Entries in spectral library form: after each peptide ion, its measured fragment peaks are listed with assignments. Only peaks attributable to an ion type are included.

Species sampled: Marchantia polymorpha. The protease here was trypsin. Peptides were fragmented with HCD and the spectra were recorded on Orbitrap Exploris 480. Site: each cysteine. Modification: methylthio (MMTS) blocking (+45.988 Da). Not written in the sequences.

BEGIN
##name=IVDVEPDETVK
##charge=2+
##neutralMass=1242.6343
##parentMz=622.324
# Peak m/z | INTENSITY % | ion
129.10 | 5 | y1-H2O
130.09 | 4 | y1-NH3
147.11 | 10 | y1
185.09 | 9 | internal PD-CO
185.16 | 100 | a2
187.11 | 14 | internal VD-CO
203.10 | 68 | internal ET-CO
213.09 | 9 | internal PD
213.16 | 31 | b2
215.10 | 12 | internal VD
229.12 | 3 | internal VE
231.10 | 51 | internal ET
314.17 | 5 | internal VDV
328.19 | 36 | b3
342.13 | 14 | internal EPD
344.14 | 5 | internal DVE
347.23 | 13 | y3
443.18 | 12 | internal PDET
443.21 | 4 | internal VDVE
458.26 | 4 | y4-H2O
476.27 | 15 | y4
542.25 | 6 | internal PDETV
591.30 | 4 | y5
670.34 | 5 | y6-H2O
688.35 | 83 | y6
799.38 | 14 | y7-H2O
817.39 | 22 | y7
916.46 | 20 | y8
1031.49 | 79 | y9
1130.56 | 13 | y10
END
Reliability: 99%

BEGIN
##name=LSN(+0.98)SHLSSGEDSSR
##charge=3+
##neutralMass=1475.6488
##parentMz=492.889
# Peak m/z | INTENSITY % | ion
158.09 | 7 | y1-NH3
173.13 | 24 | a2
175.12 | 19 | y1
201.12 | 7 | b2
262.15 | 8 | y2
338.18 | 12 | internal SHL
340.12 | 22 | internal N(+0.98)SH
349.18 | 39 | y3
425.21 | 9 | internal SHLS
427.16 | 33 | internal SN(+0.98)SH
464.21 | 26 | y4
512.24 | 13 | a5
537.74 | 13 | y10++
540.24 | 21 | b5
581.26 | 13 | y11++
650.27 | 21 | y6
682.29 | 34 | y13++
737.30 | 28 | y7
806.32 | 10 | y8-H2O
824.34 | 100 | y8
919.40 | 5 | y9-H2O
937.42 | 60 | y9
END
Reliability: 99%

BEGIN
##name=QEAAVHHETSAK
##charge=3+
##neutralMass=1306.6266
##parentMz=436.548
# Peak m/z | INTENSITY % | ion
129.10 | 99 | y1-H2O
130.09 | 60 | y1-NH3
147.11 | 50 | y1
218.15 | 13 | y2
237.13 | 15 | internal VH
240.10 | 20 | b2-H2O
241.08 | 20 | b2-NH3
267.11 | 17 | internal HE
308.17 | 19 | internal AVH
312.12 | 24 | b3-NH3
336.67 | 25 | y6++
378.18 | 24 | b7-H2O++
382.17 | 31 | b4-H2O
405.20 | 100 | y7++
406.23 | 27 | y4
430.54 | 18 | parent-H2O+++
430.88 | 25 | parent-NH3+++
442.70 | 28 | b8-H2O++
454.73 | 22 | y8++
481.24 | 27 | b5-H2O
490.25 | 29 | y9++
517.26 | 13 | y5-H2O
525.77 | 29 | y10++
535.27 | 27 | y5
590.30 | 15 | y11++
618.30 | 23 | b6-H2O
672.33 | 58 | y6
809.39 | 15 | y7
END
Reliability: 99%

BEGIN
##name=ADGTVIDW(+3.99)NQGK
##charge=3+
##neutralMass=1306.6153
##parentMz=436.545
# Peak m/z | INTENSITY % | ion
129.10 | 26 | y1-H2O
130.09 | 19 | y1-NH3
147.11 | 30 | y1
159.08 | 54 | a2
173.13 | 23 | internal TV-CO
183.11 | 14 | internal TV-H2O
185.16 | 16 | internal VI-CO
187.07 | 56 | b2
201.12 | 12 | internal TV
204.13 | 36 | y2
213.16 | 14 | internal VI
226.08 | 11 | b3-H2O
243.11 | 15 | internal NQ
244.09 | 17 | b3
256.09 | 44 | internal DGT-H2O
274.10 | 27 | internal DGT
306.11 | 10 | internal DW(+3.99)
314.18 | 14 | y3-H2O
315.17 | 44 | y3-NH3
327.13 | 93 | b4-H2O
328.19 | 12 | internal VID
332.19 | 25 | y3
345.14 | 32 | b4
416.21 | 22 | a5
426.20 | 51 | b5-H2O
429.21 | 26 | y4-NH3
444.21 | 16 | b5
446.23 | 69 | y4
636.31 | 24 | y5
733.33 | 23 | y6-H2O
734.31 | 15 | y6-NH3
751.33 | 100 | y6
847.40 | 12 | y7-NH3
864.42 | 21 | y7
END
Reliability: 90%